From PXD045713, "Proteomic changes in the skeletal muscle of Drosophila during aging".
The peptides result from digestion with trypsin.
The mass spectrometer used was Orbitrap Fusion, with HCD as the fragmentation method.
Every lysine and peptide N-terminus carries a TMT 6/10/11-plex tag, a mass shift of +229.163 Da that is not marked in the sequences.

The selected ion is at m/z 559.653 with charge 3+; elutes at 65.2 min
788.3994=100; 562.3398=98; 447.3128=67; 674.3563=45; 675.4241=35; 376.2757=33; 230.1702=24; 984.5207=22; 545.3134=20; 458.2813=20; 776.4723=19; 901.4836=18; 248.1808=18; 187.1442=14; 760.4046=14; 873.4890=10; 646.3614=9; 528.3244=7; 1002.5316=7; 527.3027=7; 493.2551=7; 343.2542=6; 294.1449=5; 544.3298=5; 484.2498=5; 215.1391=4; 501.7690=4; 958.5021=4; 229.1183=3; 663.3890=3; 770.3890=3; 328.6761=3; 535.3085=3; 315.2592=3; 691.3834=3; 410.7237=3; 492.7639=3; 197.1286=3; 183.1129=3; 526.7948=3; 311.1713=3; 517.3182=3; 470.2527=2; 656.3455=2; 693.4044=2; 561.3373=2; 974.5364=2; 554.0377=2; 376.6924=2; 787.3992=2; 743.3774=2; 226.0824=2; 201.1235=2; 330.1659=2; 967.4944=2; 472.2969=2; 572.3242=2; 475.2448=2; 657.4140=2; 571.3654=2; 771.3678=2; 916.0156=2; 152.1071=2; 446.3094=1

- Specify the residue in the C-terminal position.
  Lysine [K].

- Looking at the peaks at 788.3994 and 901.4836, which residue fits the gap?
  The match is leucine or isoleucine (L/I): gap 113.0842, residue mass 113.0841.

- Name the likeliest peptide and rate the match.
  LDSENLTIDAK
Confidence: 99%
Alternatives: none

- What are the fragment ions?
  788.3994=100 b5; 562.3398=98 y3; 447.3128=67 y2; 674.3563=45 b4; 675.4241=35 y4; 376.2757=33 y1; 230.1702=24 intact tag; 984.5207=22 b7-H2O; 545.3134=20 b3; 458.2813=20 b2; 776.4723=19 y5; 901.4836=18 b6; 248.1808=18 ?; 187.1442=14 int(LT-CO); 760.4046=14 a5; 873.4890=10 a6; 646.3614=9 a4; 528.3244=7 ?; 1002.5316=7 b7; 527.3027=7 b3-H2O; 493.2551=7 ?; 343.2542=6 b1; 294.1449=5 ?; 544.3298=5 y3-H2O; 484.2498=5 ?; 215.1391=4 int(LT); 501.7690=4 ?; 958.5021=4 ?; 229.1183=3 int(ID); 663.3890=3 ?; 770.3890=3 b5-H2O; 328.6761=3 ?; 535.3085=3 ?; 315.2592=3 a1; 691.3834=3 ?; 410.7237=3 ?; 492.7639=3 ?; 197.1286=3 int(LT-H2O); 183.1129=3 ?; 526.7948=3 ?; 311.1713=3 ?; 517.3182=3 a3; 470.2527=2 ?; 656.3455=2 b4-H2O; 693.4044=2 ?; 561.3373=2 ?; 974.5364=2 a7; 554.0377=2 ?; 376.6924=2 ?; 787.3992=2 ?; 743.3774=2 ?; 226.0824=2 ?; 201.1235=2 int(ID-CO); 330.1659=2 int(TID); 967.4944=2 ?; 472.2969=2 ?; 572.3242=2 ?; 475.2448=2 ?; 657.4140=2 y4-H2O; 571.3654=2 ?; 771.3678=2 b5-NH3; 916.0156=2 ?; 152.1071=2 ?; 446.3094=1 ?

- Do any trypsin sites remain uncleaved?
  None were missed.

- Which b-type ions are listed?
  b1, b2, b3, b4, b5, b6 and b7.

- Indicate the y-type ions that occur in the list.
  y1, y2, y3, y4 and y5.